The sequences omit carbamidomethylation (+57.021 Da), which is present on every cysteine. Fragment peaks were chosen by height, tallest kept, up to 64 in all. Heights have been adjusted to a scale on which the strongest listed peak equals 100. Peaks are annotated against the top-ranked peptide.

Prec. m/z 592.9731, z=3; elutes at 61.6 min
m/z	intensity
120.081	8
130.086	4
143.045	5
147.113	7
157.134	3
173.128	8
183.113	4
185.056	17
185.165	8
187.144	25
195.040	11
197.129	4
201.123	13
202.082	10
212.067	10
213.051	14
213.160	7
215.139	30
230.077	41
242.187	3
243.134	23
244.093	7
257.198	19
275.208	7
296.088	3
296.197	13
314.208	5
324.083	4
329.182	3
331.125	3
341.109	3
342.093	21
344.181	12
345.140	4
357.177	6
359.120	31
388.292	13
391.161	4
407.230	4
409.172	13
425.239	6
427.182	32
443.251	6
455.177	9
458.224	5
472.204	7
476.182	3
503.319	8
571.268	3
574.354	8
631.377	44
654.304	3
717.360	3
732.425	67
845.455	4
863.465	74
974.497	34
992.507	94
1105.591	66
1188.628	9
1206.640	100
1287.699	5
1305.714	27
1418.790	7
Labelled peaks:
130.086  y1-NH3
147.113  y1
173.128  int(VT-CO)
183.113  int(VT-H2O)
185.165  int(LV-CO)
187.144  int(TL-CO)
197.129  int(TL-H2O)
201.123  int(VT)
202.082  a2
212.067  b2-H2O
213.051  b2-NH3
213.160  int(LV)
215.139  int(TL)
230.077  b2
242.187  int(LK)
243.134  int(EL)
244.093  int(NE)
257.198  y2-H2O
275.208  y2
296.197  int(LVT-H2O)
314.208  int(LVT)
331.125  a3
341.109  b3-H2O
342.093  b3-NH3
344.181  int(TLE)
345.140  int(TGAD)
357.177  int(NEL)
359.120  b3
388.292  y3
443.251  int(ELVT)
455.177  b4-NH3
472.204  b4
503.319  y4
571.268  b5
574.354  y5
631.377  y6
654.304  b6-H2O
732.425  y7
845.455  y8-H2O
863.465  y8
974.497  y9-H2O
992.507  y9
1105.591  y10
1188.628  y11-H2O
1206.640  y11
1287.699  y12-H2O
1305.714  y12
1418.790  y13
Top hit: DNELVTLEMTGADLKK, probability 99%
Calculated monoisotopic mass: 1775.8975 Da
Precursor error: -0.0 ppm
Share of listed intensity explained: 88%
Bonds covered: 14 of 15
Precursor neutral mass: 1775.897 Da
Specificity: one end was not made by the enzyme
Order not fixed by the main ion series: D1-N2

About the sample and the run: Digestion enzyme: trypsin. Mass spectrometer: Orbitrap Exploris 480.